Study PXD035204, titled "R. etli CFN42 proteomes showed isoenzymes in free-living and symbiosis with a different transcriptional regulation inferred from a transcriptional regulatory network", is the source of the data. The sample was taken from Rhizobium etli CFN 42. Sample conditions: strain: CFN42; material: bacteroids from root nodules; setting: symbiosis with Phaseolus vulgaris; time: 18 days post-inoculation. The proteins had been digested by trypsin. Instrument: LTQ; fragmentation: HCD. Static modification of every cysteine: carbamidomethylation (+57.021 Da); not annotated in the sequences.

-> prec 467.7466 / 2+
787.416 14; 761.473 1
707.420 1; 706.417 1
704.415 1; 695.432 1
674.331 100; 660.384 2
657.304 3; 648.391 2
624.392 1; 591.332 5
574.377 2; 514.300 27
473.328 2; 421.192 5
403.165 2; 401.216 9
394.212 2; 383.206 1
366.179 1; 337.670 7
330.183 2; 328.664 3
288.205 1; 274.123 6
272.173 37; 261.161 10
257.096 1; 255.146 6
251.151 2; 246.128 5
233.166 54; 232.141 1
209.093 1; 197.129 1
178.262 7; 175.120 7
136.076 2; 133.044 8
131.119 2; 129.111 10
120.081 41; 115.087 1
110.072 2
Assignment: FLCLEPR
Est. probability: 0.99
Theoretical neutral mass: 933.4742 Da; Explained intensity: 86%; Species: Rhizobium etli; Order not fixed by the main ion series: none
Fragment matches:
  175.120 y1
  272.173 y2
  401.216 y3
  514.300 y4
  674.331 y5
  337.670 y5++
  787.416 y6
  394.212 y6++
  261.161 b2
  421.192 b3
  255.146 y2-NH3
  383.206 y3-H2O
  657.304 y5-NH3
  328.664 y5-H2O++
  233.166 a2
  246.128 internal LC-CO
  274.123 internal LC
  403.165 internal CLE
  120.081 Imm-F
  133.044 Imm-C(cam)